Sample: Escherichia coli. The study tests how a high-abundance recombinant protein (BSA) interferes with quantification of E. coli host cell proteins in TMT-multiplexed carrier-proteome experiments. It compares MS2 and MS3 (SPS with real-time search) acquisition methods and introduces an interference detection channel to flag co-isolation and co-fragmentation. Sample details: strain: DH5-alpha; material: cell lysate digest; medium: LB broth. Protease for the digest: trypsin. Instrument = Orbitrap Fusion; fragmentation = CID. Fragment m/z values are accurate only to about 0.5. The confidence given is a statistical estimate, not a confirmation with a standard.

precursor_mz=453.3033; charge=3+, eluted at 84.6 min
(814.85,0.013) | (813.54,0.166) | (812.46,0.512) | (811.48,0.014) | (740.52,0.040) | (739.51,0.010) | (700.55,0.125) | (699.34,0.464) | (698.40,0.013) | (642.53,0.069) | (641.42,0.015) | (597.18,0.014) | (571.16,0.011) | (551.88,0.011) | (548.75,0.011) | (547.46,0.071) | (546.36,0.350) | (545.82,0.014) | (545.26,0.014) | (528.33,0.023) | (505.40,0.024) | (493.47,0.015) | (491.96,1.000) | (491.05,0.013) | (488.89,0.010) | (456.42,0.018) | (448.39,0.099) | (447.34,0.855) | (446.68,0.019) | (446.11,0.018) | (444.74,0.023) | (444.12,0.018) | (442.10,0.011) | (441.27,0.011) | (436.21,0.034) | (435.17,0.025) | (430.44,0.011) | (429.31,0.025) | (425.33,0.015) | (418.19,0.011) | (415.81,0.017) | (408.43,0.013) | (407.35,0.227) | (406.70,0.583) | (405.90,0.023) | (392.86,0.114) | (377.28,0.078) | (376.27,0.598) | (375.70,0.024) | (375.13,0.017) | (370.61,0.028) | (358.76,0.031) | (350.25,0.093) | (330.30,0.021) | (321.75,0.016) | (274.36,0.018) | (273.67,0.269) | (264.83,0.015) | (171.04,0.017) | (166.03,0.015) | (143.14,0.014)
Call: (+229.16)-DLLAGIVAK(+229.16)
Conf.: confident
Modified residues: a TMT 6/10/11-plex tag on the N-terminus and a TMT 6/10/11-plex tag on K9
Calculated monoisotopic mass: 1356.8746 Da
Explained intensity: 81%
Cleavages seen: 5 of 8
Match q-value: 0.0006
Protein match: Anaerobic ribonucleoside-triphosphate reductase (nrdD, P28903)
Location: 130-138
Measured neutral mass: 1356.888 Da
Order not shown by the fragments: D1-A4
Assigned peaks:
- 491.96: b8^2
- 447.34: y2
- 376.27: y1
- 406.70: b6^2
- 812.46: b6
- 699.34: b5
- 546.36: y3
- 273.67: y3^2
- 813.54: b6 M+1
- 448.39: y2 M+1
- 350.25: b5^2
- 377.28: y1 M+1
- 547.46: y3 M+1
- 358.76: y5^2
- 429.31: y2-18
- 528.33: y3-18
- 330.30: y4^2